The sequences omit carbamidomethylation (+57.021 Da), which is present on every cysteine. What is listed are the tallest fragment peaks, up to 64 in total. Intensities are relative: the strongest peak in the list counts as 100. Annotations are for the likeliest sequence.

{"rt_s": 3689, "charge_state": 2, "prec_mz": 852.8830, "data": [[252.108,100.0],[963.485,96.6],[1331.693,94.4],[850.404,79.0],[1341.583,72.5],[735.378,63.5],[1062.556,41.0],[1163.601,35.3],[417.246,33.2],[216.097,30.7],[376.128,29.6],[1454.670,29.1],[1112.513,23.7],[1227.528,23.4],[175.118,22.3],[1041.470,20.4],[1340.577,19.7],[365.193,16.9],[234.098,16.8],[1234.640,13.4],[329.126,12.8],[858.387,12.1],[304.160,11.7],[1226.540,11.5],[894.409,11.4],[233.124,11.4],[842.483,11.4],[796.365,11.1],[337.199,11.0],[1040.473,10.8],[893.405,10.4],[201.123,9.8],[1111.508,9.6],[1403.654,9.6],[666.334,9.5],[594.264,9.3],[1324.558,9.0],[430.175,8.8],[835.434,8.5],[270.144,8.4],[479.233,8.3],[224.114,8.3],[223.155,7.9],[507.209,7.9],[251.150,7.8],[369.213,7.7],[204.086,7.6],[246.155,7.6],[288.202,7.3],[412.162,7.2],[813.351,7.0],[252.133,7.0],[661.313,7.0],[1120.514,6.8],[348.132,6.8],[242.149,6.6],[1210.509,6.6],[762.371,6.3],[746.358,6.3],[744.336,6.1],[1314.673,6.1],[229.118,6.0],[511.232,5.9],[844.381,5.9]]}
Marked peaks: y(2) = 288.202, y(3) = 417.246, y(5) = 661.313, y(6) = 762.371, y(7) = 893.405, y(8) = 1040.473, y(9) = 1111.508, y(10) = 1226.540, y(11) = 1340.577, b(3) = 252.108, b(4) = 365.193, b(5) = 479.233, b(6) = 594.264, b(3)-H2O = 234.098, a(3) = 224.114, a(4) = 337.199, precursor-NH3 2+ = 844.381, y(7) iso1 = 894.409
Peptide call: GGHINDAFMTEDERL, 99%
Bonds covered: 10 of 14 | From protein: Collectrin (CLTRN, Q9HBJ8) | Protein positions: 205-219 | Species: Homo sapiens | Precursor neutral mass: 1703.751 Da | Termini: one end was not made by the enzyme

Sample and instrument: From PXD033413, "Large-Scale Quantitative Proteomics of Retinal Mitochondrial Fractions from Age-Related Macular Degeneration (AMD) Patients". Sample: Homo sapiens. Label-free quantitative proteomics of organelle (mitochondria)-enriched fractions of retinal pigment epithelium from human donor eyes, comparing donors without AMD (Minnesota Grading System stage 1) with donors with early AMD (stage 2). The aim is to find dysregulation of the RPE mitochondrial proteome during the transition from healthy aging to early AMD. The sample: material: retinal pigment epithelium, organelle-enriched fraction; clinical group: early AMD (Minnesota Grading System stage 2). Proteins were cut into peptides with trypsin. Analysis was carried out on Orbitrap Fusion Lumos.